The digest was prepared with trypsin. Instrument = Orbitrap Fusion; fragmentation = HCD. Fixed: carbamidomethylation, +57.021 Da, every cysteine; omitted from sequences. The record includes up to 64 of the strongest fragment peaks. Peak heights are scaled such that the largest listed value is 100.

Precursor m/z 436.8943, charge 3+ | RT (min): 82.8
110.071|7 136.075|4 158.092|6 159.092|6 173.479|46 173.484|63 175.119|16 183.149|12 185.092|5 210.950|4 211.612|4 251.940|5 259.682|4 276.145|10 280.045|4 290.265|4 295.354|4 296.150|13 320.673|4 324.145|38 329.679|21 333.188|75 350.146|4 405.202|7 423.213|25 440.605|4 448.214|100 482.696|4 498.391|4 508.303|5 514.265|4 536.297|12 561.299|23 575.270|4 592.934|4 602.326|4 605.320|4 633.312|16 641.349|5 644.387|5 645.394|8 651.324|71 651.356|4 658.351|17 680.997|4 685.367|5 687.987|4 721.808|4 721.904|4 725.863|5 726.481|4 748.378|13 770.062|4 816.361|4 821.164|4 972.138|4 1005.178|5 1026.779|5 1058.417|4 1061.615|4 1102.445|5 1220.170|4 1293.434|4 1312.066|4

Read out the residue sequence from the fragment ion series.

The uncharged mass of the precursor at m/z 436.8943 (3+) is 1307.661 Da.

Reading the y ions from the C-terminus, with water plus a proton (19.018) as the start:
y1 175.119: +156.101 = R
y3 333.188: +158.069 = a gap that may be A + S, or G + T (this step gives no order)
y4 448.214: +115.026 = D
y5 561.299: +113.085 = L/I
y6 658.351: +97.052 = P
Mass difference, last y ion to MH+: 650.32 = an unread stretch

b series, read from the N-terminus, starting from a proton (1.007):
b2 324.145: +323.138 = a gap that may be H + W (this step gives no order)
b3 423.213: +99.068 = V
b4 536.297: +113.084 = L/I
b5 651.324: +115.027 = D
b6 748.378: +97.054 = P

Combined: <323.138>VLDPLD<158.069>R. These steps give only the mass of each gap. Any L could be I.

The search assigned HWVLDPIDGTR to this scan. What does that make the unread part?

Gap 323.138 -> HW (323.138)
Gap 158.069 -> GT (158.069)
The peptide's calculated mass is 1307.662 Da.

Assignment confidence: very strong
Peaks accounted for:
y1 175.119
y3 333.188
y4 448.214
y5 561.299
y6 658.351
y6^2 329.679
b2 324.145
b3 423.213
b4 536.297
b5 651.324
b6 748.378
y1-17 158.092
y6-18^2 320.673
b3-18 405.202
b5-18 633.312
a2 296.150
a4 508.303
int(WVLD) 514.265
immonium H 110.071
immonium W 159.092